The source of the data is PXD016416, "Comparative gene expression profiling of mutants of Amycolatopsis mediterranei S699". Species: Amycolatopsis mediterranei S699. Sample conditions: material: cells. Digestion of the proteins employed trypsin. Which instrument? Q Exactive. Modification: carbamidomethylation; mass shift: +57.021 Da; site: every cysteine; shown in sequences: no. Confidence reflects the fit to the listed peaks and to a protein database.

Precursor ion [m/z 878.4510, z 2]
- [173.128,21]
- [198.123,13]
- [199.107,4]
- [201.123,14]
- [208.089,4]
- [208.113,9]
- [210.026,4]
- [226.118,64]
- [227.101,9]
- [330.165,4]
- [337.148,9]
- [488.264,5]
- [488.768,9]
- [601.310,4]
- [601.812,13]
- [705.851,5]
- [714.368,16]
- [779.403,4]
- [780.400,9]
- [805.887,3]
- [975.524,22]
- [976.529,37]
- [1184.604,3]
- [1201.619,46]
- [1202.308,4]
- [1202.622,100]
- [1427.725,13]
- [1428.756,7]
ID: TVEPQPEPVAAEVAYR (90%)
Theoretical neutral mass: 1754.8839 Da; Precursor mass error: +2.0 ppm; Intensity explained: 27%; Order not shown by the fragments: T1-V2, P4-Q5, P6-E7, P8-V9, A10-R16
Fragment ions: 1201.62 = y(11), 975.52 = y(9), 173.13 = a(2), 201.12 = b(2), 488.26 = y(9)++, 779.40 = y(7), 601.31 = y(11)++, 330.17 = b(3)